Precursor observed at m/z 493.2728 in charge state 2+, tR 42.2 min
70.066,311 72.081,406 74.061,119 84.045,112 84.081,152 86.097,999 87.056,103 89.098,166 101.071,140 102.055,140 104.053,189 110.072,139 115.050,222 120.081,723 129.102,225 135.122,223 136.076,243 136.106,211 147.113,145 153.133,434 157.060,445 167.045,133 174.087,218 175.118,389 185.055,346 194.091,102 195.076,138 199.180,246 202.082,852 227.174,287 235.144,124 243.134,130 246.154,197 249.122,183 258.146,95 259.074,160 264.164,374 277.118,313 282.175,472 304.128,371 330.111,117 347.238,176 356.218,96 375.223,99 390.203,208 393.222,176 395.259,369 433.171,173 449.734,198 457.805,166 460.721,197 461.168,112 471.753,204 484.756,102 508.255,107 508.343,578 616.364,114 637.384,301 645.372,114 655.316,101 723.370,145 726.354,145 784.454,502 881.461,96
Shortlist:
  SNFELLEK[+6.0201] (prob. 0.99)
Modifications: a heavy SILAC label on K8
Formula: C38[13C]6H70N10O15
Theoretical neutral mass: 984.5223 Da
Mass error: +8.8 ppm
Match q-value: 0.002
Protein: Protein-tyrosine kinase 2-beta (Ptk2b, Q9QVP9)
Protein's organism: Mus musculus
Observed mass: 984.531 Da
Peak assignments:
m/z 86.097: L/I immonium
m/z 202.082: b2
m/z 120.081: F immonium
m/z 508.343: y4
m/z 784.454: y6
m/z 282.175: y2
m/z 153.133: y1
m/z 264.164: y2-H2O
m/z 395.259: y3
m/z 185.055: b2-NH3
m/z 277.118: int FE
m/z 637.384: y5
m/z 227.174: int LL
m/z 199.180: int LL-CO
m/z 135.122: y1-H2O
m/z 174.087: a2
m/z 136.106: y1-NH3
m/z 390.203: int FEL
m/z 249.122: int FE-CO
m/z 102.055: E immonium
m/z 243.134: int EL
m/z 84.045: E-H2O immonium
m/z 461.168: b4-NH3
m/z 87.056: N immonium
m/z 484.756: prec-NH3(2+)
m/z 356.218: int ELL
m/z 881.461: y7-NH3

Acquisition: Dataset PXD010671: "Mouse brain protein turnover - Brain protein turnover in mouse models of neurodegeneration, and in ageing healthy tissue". Material from Mus musculus was analysed. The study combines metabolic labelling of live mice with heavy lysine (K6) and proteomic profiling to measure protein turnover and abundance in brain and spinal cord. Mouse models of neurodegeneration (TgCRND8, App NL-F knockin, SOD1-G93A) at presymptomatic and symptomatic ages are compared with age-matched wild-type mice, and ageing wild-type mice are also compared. Conditions of this sample: medium: heavy lysine (13C6-lysine) diet. Digestion was done with trypsin. The spectra come from Q Exactive, and fragmentation was by HCD.